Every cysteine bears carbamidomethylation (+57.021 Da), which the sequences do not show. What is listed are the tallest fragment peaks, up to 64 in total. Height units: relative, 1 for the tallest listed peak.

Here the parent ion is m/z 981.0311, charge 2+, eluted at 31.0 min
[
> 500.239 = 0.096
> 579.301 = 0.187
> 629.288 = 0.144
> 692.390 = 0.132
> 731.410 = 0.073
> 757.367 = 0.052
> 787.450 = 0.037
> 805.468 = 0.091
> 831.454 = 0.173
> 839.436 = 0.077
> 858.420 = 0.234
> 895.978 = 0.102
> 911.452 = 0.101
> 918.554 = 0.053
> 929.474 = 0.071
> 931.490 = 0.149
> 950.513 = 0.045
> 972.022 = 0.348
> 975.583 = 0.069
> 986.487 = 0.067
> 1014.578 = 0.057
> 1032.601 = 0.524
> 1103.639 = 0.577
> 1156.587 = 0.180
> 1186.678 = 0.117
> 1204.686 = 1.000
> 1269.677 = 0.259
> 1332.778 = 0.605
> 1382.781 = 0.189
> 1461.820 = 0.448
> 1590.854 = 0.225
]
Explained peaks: y5 = 579.30; y6 +L = 692.39; y7 +L = 805.47; y8 +L = 918.55; y9 +G = 975.58; y10 +G = 1032.60; y11 +A = 1103.64; y12 +T = 1204.69; y13 +K = 1332.78; y14 +E = 1461.82; y14++ = 731.41; y15 +E = 1590.85; y16++ +A = 831.45; y17++ +E = 895.98; y18++ +A = 931.49; b5 = 500.24; b6 +E = 629.29; b7 +K = 757.37; b8 +T = 858.42; b9 +A = 929.47; b10 +G = 986.49; b12 +GL = 1156.59; b13 +L = 1269.68; y7-H2O = 787.45; y10-H2O = 1014.58; y12-H2O = 1186.68; b9-H2O = 911.45; p-H2O++ = 972.02
Matches:
1. VAEAEEKTAGGLLLTETTK | 99%
PTMs: none | Formula: C84H145N21O32 | Share of listed intensity explained: 95% | Backbone bonds with an ion: 14 of 18 | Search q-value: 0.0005 | Taxon: Arabidopsis thaliana | Measured neutral mass: 1960.048 Da

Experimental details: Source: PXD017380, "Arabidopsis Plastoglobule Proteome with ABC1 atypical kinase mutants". This one is from Arabidopsis thaliana. The sample: strain: Col-0; time: 2.5 weeks growth; medium: soil, 16 hour photoperiod. Proteolysis: trypsin. The experiment used Q Exactive as its mass spectrometer.